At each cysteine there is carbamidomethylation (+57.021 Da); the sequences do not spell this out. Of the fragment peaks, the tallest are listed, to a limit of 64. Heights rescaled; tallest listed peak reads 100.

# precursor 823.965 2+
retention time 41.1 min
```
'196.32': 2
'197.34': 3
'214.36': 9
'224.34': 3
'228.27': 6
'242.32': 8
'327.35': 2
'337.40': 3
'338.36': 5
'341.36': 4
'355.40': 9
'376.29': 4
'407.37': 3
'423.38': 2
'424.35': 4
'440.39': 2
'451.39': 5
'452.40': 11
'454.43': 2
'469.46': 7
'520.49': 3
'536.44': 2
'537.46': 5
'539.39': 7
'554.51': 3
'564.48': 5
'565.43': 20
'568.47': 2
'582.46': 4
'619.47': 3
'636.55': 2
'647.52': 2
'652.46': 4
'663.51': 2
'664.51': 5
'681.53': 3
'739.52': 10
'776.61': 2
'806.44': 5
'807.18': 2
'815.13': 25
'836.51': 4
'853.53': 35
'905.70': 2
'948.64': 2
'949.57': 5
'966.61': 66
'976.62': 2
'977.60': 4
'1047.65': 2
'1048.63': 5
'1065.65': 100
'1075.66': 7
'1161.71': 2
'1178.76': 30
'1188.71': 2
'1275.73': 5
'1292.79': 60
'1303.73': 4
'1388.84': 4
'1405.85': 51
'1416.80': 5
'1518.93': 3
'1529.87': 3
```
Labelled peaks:
| m/z | ion |
|---|---|
| 1065.65 | y(9) |
| 966.61 | y(8) |
| 1292.79 | y(11) |
| 1405.85 | y(12) |
| 853.53 | y(7) |
| 1178.76 | y(10) |
| 815.13 | parent-H2O^2 |
| 565.43 | b(5)-NH3 |
| 452.40 | b(4)-NH3 |
| 739.52 | y(6) |
| 214.36 | a(2) |
| 355.40 | b(3) |
| 242.32 | b(2) |
| 469.46 | b(4) |
| 539.39 | y(4) |
| 451.39 | b(4)-H2O |
| 1048.63 | y(9)-NH3 |
| 1275.73 | y(11)-NH3 |
| 664.51 | b(6)-NH3 |
| 338.36 | b(3)-NH3 |
| 949.57 | y(8)-NH3 |
| 564.48 | b(5)-H2O |
| 652.46 | y(5) |
| 1388.84 | y(12)-NH3 |
| 376.29 | y(3) |
| 582.46 | b(5) |
| 977.60 | b(9)-H2O |
| 836.51 | y(7)-NH3 |
| 224.34 | b(2)-H2O |
| 337.40 | b(3)-H2O |
| 1518.93 | y(13) |
| 681.53 | b(6) |
| 554.51 | a(5) |
| 663.51 | b(6)-H2O |
| 776.61 | b(7)-H2O |
| 1161.71 | y(10)-NH3 |
| 327.35 | a(3) |
| 1047.65 | y(9)-H2O |
| 948.64 | y(8)-H2O |
Rank 1: QLLNIVINSLYSNR
Match confidence: 99%
Formula: C73H123N21O22
Bond coverage: 11 of 13
Observed mass: 1645.915 Da
Residues the ladder does not order: S12-R14

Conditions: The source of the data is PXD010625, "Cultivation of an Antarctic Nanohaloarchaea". The sample: run type: fraction series; organism: Candidatus Nanohaloarchaeum antarcticus with Halorubrum lacusprofundi (enrichment co-culture); material: cells (whole cell protein extract); extract: SDS-PAGE gel slice, in-gel trypsin digest; fraction: gel slice 52-95 kDa. Digestion of the proteins employed trypsin. These spectra were measured on Orbitrap Fusion Lumos. The fragment scans are low resolution (about ±0.5 m/z).